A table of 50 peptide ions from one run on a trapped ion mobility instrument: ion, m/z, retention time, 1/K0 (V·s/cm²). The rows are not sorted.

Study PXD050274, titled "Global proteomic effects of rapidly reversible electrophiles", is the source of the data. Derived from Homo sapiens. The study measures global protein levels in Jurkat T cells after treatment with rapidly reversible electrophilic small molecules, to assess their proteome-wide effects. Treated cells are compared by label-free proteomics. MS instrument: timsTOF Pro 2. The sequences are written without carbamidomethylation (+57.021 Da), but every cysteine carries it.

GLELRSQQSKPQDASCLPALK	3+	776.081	27.0	0.952
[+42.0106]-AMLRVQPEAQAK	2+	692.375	28.8	1.004
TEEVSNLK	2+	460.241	17.8	0.779
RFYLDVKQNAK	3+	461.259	22.7	0.804
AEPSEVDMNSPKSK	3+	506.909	17.6	0.782
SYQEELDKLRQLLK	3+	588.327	39.8	0.806
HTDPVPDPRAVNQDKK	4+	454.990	17.6	0.755
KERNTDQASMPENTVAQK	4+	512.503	16.6	0.792
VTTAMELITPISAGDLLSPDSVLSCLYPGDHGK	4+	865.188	53.1	1.059
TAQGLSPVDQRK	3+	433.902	17.3	0.714
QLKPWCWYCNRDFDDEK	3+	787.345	32.7	0.965
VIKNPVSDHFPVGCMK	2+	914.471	28.5	1.116
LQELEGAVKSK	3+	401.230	20.1	0.725
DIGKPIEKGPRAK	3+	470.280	14.7	0.742
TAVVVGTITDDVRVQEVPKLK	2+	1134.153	33.3	1.268
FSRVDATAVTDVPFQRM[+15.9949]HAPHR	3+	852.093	34.9	1.016
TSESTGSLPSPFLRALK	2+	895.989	35.5	1.082
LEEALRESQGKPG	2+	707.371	18.6	0.958
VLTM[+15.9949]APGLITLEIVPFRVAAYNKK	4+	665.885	44.1	0.903
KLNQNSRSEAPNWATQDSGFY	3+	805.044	29.9	0.900
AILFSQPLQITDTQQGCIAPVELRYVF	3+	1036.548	52.0	1.055
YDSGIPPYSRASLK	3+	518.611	25.8	0.788
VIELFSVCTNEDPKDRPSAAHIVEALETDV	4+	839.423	45.2	0.984
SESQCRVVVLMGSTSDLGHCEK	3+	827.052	28.6	1.048
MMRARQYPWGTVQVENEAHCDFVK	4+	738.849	29.8	0.977
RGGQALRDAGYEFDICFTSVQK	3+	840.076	34.5	0.940
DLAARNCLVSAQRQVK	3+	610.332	23.1	0.885
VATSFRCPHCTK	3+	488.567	16.1	0.735
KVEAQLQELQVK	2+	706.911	25.9	0.989
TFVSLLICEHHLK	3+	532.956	34.3	0.787
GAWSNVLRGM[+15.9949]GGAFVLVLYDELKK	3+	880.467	47.1	1.105
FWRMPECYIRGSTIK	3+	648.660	31.6	0.873
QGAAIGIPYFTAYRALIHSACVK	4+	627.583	41.7	0.906
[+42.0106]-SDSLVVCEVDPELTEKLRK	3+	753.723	36.9	0.922
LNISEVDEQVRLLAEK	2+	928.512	39.2	1.119
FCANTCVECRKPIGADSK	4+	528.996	20.3	0.812
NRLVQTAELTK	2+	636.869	21.9	0.912
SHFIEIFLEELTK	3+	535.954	49.6	0.793
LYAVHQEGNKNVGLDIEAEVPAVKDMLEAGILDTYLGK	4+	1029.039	49.8	0.988
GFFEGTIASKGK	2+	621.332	26.6	0.948
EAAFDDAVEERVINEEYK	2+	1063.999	33.2	1.235
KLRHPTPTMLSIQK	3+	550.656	21.8	0.800
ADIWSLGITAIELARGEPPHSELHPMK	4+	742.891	46.1	0.950
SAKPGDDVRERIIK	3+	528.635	19.1	0.815
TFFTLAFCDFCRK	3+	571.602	42.5	0.808
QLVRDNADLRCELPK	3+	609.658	25.2	0.892
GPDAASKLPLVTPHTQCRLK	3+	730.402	25.1	0.958
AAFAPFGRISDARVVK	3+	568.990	30.5	0.848
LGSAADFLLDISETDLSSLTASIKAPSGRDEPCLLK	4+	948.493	53.8	1.050
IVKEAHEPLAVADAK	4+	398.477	20.5	0.750